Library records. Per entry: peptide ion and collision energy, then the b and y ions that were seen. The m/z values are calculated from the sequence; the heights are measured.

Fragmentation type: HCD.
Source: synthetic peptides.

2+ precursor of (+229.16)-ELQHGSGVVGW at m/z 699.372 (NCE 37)
mz = 205.097 i = 7 assignment = y_1
mz = 262.119 i = 10 assignment = y_2
mz = 359.213 i = 7 assignment = b_1
mz = 361.187 i = 2 assignment = y_3
mz = 397.722 i = 32 assignment = b_5²⁺
mz = 441.238 i = 31 assignment = b_6²⁺
mz = 469.748 i = 100 assignment = b_7²⁺
mz = 472.297 i = 13 assignment = b_2
mz = 519.282 i = 20 assignment = b_8²⁺
mz = 568.817 i = 2 assignment = b_9²⁺
mz = 597.327 i = 1 assignment = b_10²⁺
mz = 600.355 i = 61 assignment = b_3
mz = 737.414 i = 16 assignment = b_4
mz = 794.436 i = 7 assignment = b_5
mz = 881.468 i = 4 assignment = b_6
mz = 938.489 i = 12 assignment = b_7
mz = 1037.558 i = 6 assignment = b_8

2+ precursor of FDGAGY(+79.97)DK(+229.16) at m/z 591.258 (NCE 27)
mz = 263.103 i = 18 assignment = b_2
mz = 320.124 i = 45 assignment = b_3
mz = 376.276 i = 34 assignment = y_1
mz = 391.161 i = 19 assignment = b_4
mz = 396.181 i = 46 assignment = y_4²⁺
mz = 431.699 i = 21 assignment = y_5²⁺
mz = 448.183 i = 3 assignment = b_5
mz = 460.210 i = 59 assignment = y_6²⁺
mz = 491.303 i = 46 assignment = y_2
mz = 517.723 i = 19 assignment = y_7²⁺
mz = 691.212 i = 7 assignment = b_6
mz = 734.332 i = 29 assignment = y_3
mz = 791.354 i = 100 assignment = y_4
mz = 862.391 i = 11 assignment = y_5
mz = 919.412 i = 19 assignment = y_6
mz = 1034.439 i = 4 assignment = y_7

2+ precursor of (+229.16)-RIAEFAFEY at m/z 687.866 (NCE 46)
mz = 182.081 i = 36 assignment = y_1
mz = 350.221 i = 100 assignment = b_4²⁺
mz = 386.271 i = 27 assignment = b_1
mz = 423.755 i = 33 assignment = b_5²⁺
mz = 459.274 i = 16 assignment = b_6²⁺
mz = 499.355 i = 4 assignment = b_2
mz = 532.808 i = 2 assignment = b_7²⁺
mz = 570.393 i = 12 assignment = b_3
mz = 699.435 i = 74 assignment = b_4
mz = 846.503 i = 36 assignment = b_5
mz = 917.541 i = 14 assignment = b_6

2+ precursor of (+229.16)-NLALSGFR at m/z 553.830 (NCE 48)
mz = 175.119 i = 84 assignment = y_1
mz = 322.187 i = 6 assignment = y_2
mz = 344.213 i = 100 assignment = b_1
mz = 379.209 i = 11 assignment = y_3
mz = 457.297 i = 83 assignment = b_2
mz = 466.241 i = 12 assignment = y_4
mz = 528.334 i = 88 assignment = b_3
mz = 579.325 i = 7 assignment = y_5
mz = 641.418 i = 19 assignment = b_4
mz = 650.362 i = 9 assignment = y_6
mz = 728.450 i = 9 assignment = b_5
mz = 763.446 i = 6 assignment = y_7
mz = 785.472 i = 6 assignment = b_6

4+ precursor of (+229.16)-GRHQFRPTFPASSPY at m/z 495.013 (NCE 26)
mz = 182.081 i = 1 assignment = y_1
mz = 279.134 i = 36 assignment = y_2
mz = 366.166 i = 1 assignment = y_3
mz = 452.921 i = 4 assignment = b_9³⁺
mz = 485.272 i = 1 assignment = b_10³⁺
mz = 508.951 i = 6 assignment = b_11³⁺
mz = 537.962 i = 19 assignment = b_12³⁺
mz = 566.972 i = 100 assignment = b_13³⁺
mz = 806.439 i = 2 assignment = b_12²⁺

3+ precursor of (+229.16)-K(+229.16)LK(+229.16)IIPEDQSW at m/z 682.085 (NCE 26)
mz = 205.097 i = 17 assignment = y_1
mz = 292.129 i = 23 assignment = y_2
mz = 420.188 i = 1 assignment = y_3
mz = 529.389 i = 5 assignment = b_3²⁺
mz = 585.931 i = 16 assignment = b_4²⁺
mz = 642.473 i = 100 assignment = b_5²⁺
mz = 755.520 i = 10 assignment = b_7²⁺
mz = 761.310 i = 30 assignment = y_6
mz = 813.034 i = 36 assignment = b_8²⁺
mz = 874.394 i = 2 assignment = y_7
mz = 877.063 i = 57 assignment = b_9²⁺
mz = 920.579 i = 54 assignment = b_10²⁺
mz = 1283.938 i = 2 assignment = b_5

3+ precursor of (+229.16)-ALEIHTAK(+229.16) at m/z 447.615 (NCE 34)
mz = 301.207 i = 7 assignment = b_1
mz = 343.213 i = 12 assignment = y_4²⁺
mz = 376.276 i = 23 assignment = y_1
mz = 397.242 i = 16 assignment = b_5²⁺
mz = 399.755 i = 3 assignment = y_5²⁺
mz = 414.291 i = 15 assignment = b_2
mz = 447.313 i = 52 assignment = y_2
mz = 447.766 i = 8 assignment = b_6²⁺
mz = 483.285 i = 3 assignment = b_7²⁺
mz = 543.334 i = 100 assignment = b_3
mz = 548.361 i = 74 assignment = y_3
mz = 656.418 i = 56 assignment = b_4
mz = 685.419 i = 7 assignment = y_4
mz = 793.477 i = 1 assignment = b_5

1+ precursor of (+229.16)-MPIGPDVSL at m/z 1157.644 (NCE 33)
mz = 219.134 i = 1 assignment = y_2
mz = 318.202 i = 1 assignment = y_3
mz = 361.211 i = 100 assignment = b_1
mz = 458.263 i = 23 assignment = b_2
mz = 530.282 i = 12 assignment = y_5
mz = 571.348 i = 56 assignment = b_3
mz = 587.304 i = 17 assignment = y_6
mz = 628.369 i = 34 assignment = b_4
mz = 700.388 i = 3 assignment = y_7
mz = 797.440 i = 56 assignment = y_8
mz = 840.449 i = 54 assignment = b_6
mz = 939.517 i = 14 assignment = b_7
mz = 1026.549 i = 7 assignment = b_8

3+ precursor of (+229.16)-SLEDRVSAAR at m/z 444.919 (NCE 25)
mz = 175.119 i = 12 assignment = y_1
mz = 202.616 i = 1 assignment = y_4²⁺
mz = 246.156 i = 1 assignment = y_2
mz = 317.202 i = 3 assignment = b_1
mz = 330.201 i = 38 assignment = y_6²⁺
mz = 387.714 i = 100 assignment = y_7²⁺
mz = 404.225 i = 13 assignment = y_4
mz = 415.732 i = 12 assignment = b_5²⁺
mz = 503.294 i = 8 assignment = y_5
mz = 508.782 i = 3 assignment = b_7²⁺
mz = 544.301 i = 6 assignment = b_8²⁺
mz = 559.329 i = 33 assignment = b_3
mz = 579.819 i = 17 assignment = b_9²⁺
mz = 674.356 i = 12 assignment = b_4

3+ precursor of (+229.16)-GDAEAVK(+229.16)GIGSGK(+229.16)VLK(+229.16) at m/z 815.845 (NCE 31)
mz = 287.192 i = 10 assignment = b_1
mz = 376.276 i = 100 assignment = y_1
mz = 402.219 i = 78 assignment = b_2
mz = 473.256 i = 12 assignment = b_3
mz = 489.360 i = 27 assignment = y_2
mz = 501.857 i = 16 assignment = y_5²⁺
mz = 545.373 i = 21 assignment = y_6²⁺
mz = 565.335 i = 39 assignment = b_7²⁺
mz = 573.884 i = 31 assignment = y_7²⁺
mz = 588.428 i = 34 assignment = y_3
mz = 593.845 i = 21 assignment = b_8²⁺
mz = 602.298 i = 29 assignment = b_4
mz = 630.426 i = 8 assignment = y_8²⁺
mz = 650.387 i = 44 assignment = b_9²⁺
mz = 658.937 i = 25 assignment = y_9²⁺
mz = 673.335 i = 23 assignment = b_5
mz = 678.898 i = 14 assignment = b_10²⁺
mz = 722.414 i = 14 assignment = b_11²⁺
mz = 772.404 i = 26 assignment = b_6
mz = 837.566 i = 43 assignment = y_10²⁺
mz = 887.100 i = 12 assignment = y_11²⁺
mz = 922.619 i = 38 assignment = y_12²⁺
mz = 929.554 i = 18 assignment = b_13²⁺
mz = 1002.708 i = 9 assignment = y_5
mz = 1022.659 i = 61 assignment = y_14²⁺
mz = 1035.630 i = 22 assignment = b_15²⁺
mz = 1129.662 i = 10 assignment = b_7

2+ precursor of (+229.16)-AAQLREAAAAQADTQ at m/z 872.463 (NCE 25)
mz = 147.076 i = 7 assignment = y_1
mz = 248.124 i = 8 assignment = y_2
mz = 301.207 i = 4 assignment = b_1
mz = 363.151 i = 2 assignment = y_3
mz = 372.244 i = 3 assignment = b_2
mz = 434.188 i = 3 assignment = y_4
mz = 500.303 i = 2 assignment = b_3
mz = 520.806 i = 2 assignment = b_8²⁺
mz = 556.325 i = 3 assignment = b_9²⁺
mz = 562.247 i = 5 assignment = y_5
mz = 591.843 i = 3 assignment = b_10²⁺
mz = 613.387 i = 1 assignment = b_4
mz = 633.284 i = 3 assignment = y_6
mz = 655.873 i = 15 assignment = b_11²⁺
mz = 691.391 i = 16 assignment = b_12²⁺
mz = 704.321 i = 2 assignment = y_7
mz = 748.905 i = 100 assignment = b_13²⁺
mz = 769.488 i = 1 assignment = b_5
mz = 775.358 i = 2 assignment = y_8
mz = 799.428 i = 38 assignment = b_14²⁺
mz = 846.395 i = 1 assignment = y_9
mz = 898.531 i = 2 assignment = b_6
mz = 969.568 i = 2 assignment = b_7
mz = 1040.605 i = 3 assignment = b_8
mz = 1111.642 i = 3 assignment = b_9
mz = 1182.679 i = 4 assignment = b_10
mz = 1310.738 i = 3 assignment = b_11
mz = 1381.775 i = 2 assignment = b_12
mz = 1443.719 i = 2 assignment = y_14
mz = 1496.802 i = 2 assignment = b_13

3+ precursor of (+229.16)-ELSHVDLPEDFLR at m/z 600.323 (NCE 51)
mz = 175.119 i = 41 assignment = y_1
mz = 288.203 i = 5 assignment = y_2
mz = 348.698 i = 10 assignment = b_4²⁺
mz = 359.213 i = 90 assignment = b_1
mz = 435.271 i = 31 assignment = y_3
mz = 455.745 i = 8 assignment = b_6²⁺
mz = 472.297 i = 72 assignment = b_2
mz = 550.298 i = 8 assignment = y_4
mz = 559.329 i = 100 assignment = b_3
mz = 679.341 i = 5 assignment = y_5
mz = 696.388 i = 8 assignment = b_4
mz = 776.394 i = 9 assignment = y_6
mz = 889.478 i = 4 assignment = y_7
mz = 910.483 i = 1 assignment = b_6
mz = 1004.505 i = 1 assignment = y_8

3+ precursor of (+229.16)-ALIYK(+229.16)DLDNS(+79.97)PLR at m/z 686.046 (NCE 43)
mz = 175.119 i = 100 assignment = y_1
mz = 288.203 i = 4 assignment = y_2
mz = 301.207 i = 62 assignment = b_1
mz = 385.256 i = 90 assignment = y_3
mz = 414.291 i = 65 assignment = b_2
mz = 524.352 i = 20 assignment = b_5²⁺
mz = 527.375 i = 51 assignment = b_3
mz = 581.865 i = 73 assignment = b_6²⁺
mz = 638.407 i = 13 assignment = b_7²⁺
mz = 690.439 i = 15 assignment = b_4
mz = 695.921 i = 68 assignment = b_8²⁺
mz = 752.942 i = 28 assignment = b_9²⁺